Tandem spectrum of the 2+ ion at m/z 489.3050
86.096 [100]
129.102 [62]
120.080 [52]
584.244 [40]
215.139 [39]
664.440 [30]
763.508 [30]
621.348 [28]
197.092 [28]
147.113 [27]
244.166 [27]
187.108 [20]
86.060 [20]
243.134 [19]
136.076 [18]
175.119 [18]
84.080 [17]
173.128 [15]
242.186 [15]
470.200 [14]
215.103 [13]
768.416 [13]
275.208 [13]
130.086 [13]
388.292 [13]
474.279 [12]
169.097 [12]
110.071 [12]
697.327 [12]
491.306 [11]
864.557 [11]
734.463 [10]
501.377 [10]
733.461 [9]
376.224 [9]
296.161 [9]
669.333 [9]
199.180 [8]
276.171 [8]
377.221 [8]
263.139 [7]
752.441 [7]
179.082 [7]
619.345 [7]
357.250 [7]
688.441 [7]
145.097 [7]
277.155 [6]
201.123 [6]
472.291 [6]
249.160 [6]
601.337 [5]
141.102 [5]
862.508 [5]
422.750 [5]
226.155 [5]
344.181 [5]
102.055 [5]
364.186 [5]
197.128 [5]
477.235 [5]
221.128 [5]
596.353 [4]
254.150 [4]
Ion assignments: 147.113 y1+ | 275.208 y2+ | 388.292 y3+ | 501.377 y4+ | 664.440 y5+ | 763.508 y6+ | 864.557 y7+ | 215.103 b2+ | 477.235 b4+ | 129.102 y1-H2O+ | 130.086 y1-NH3+ | 197.092 b2-H2O+ | 296.161 b3-H2O+ | 86.060 a1+ | 187.108 a2+ | 364.186 internal TVY | 376.224 internal VYI | 84.080 immonium K-NH3 | 86.096 immonium L/I | 136.076 immonium Y
Putative IDs:
1) [Acetyl]-ATVYILKK (0.85)
2) other (0.15)
Modified residues: acetylation on the N-terminus | Precursor error: -0.3 ppm | Bonds covered: 7 of 7 | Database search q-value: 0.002 | Source protein: Elongation factor Tu (tuf, A0A2G9IHV0) | Protein's organism: Prevotella intermedia | Precursor neutral mass: 976.595 Da

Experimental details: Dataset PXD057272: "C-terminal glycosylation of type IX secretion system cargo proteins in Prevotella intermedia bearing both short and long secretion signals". The sample material stems from Prevotella intermedia ATCC 25611 = DSM 20706. Sample conditions: strain: ATCC 25611; medium: brain-heart infusion and tryptic soy broth with hemin, vitamin K and cysteine; time: 24 h growth. Proteolytic enzyme: trypsin. Mass spectrometer used: Orbitrap Fusion Lumos.